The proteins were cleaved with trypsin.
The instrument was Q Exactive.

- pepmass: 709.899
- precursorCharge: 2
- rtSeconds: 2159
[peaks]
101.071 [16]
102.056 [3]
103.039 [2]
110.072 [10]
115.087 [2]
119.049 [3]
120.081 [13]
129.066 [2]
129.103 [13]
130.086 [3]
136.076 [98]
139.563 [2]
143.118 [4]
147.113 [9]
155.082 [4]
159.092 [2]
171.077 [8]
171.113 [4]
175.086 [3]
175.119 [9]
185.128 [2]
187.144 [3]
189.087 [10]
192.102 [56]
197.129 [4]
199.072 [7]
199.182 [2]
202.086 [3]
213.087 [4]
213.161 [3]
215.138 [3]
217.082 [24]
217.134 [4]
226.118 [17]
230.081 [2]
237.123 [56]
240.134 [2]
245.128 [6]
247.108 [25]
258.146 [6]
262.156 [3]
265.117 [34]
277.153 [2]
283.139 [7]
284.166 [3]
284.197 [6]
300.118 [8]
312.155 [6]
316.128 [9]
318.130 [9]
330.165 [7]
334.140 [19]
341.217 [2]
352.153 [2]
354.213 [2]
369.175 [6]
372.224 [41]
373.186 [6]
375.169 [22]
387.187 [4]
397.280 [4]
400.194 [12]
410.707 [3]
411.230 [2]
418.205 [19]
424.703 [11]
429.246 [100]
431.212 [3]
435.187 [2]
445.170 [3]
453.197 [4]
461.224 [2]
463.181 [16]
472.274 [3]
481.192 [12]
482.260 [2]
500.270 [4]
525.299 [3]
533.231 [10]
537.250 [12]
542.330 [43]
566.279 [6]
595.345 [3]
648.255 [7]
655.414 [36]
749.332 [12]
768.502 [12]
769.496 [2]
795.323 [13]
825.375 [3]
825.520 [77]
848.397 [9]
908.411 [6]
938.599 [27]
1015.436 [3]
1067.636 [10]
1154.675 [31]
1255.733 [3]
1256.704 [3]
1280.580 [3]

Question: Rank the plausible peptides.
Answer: YTSEIGIIIGPQK [confident, 99%]

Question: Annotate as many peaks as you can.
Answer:
  101.071 immonium Q
  102.056 immonium E
  129.103 y1-H2O
  130.086 y1-NH3
  136.076 immonium Y
  143.118 internal IG-CO
  147.113 y1
  155.082 internal GP
  171.077 internal TS-H2O
  171.113 internal IG
  189.087 internal TS
  199.072 internal SE-H2O
  217.082 internal SE
  226.118 internal PQ
  237.123 a2
  247.108 b2-H2O
  258.146 y2-NH3
  265.117 b2
  283.139 internal GPQ
  284.197 internal IGI
  300.118 internal TSE-H2O
  312.155 internal SEI-H2O
  318.130 internal TSE
  330.165 internal SEI
  334.140 b3-H2O
  352.153 b3
  354.213 y3-H2O
  372.224 y3
  387.187 internal SEIG
  397.280 internal IGII
  429.246 y4
  431.212 internal TSEI
  453.197 a4
  463.181 b4-H2O
  481.192 b4
  525.299 y5-NH3
  542.330 y5
  655.414 y6
  768.502 y7
  825.520 y8
  938.599 y9
  1067.636 y10
  1154.675 y11
  1255.733 y12

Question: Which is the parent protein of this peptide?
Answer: Glutamate dehydrogenase (A6E75_19200, A0A2T9Q3T5), residues 135 to 147 (not unique: other genes encoding it, 3).

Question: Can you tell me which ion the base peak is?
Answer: The ion y4 accounts for m/z 429.246: the last 4 residues (GPQK), charge 1+.

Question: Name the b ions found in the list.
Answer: b2, b3 and b4.

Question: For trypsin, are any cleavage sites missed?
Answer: No.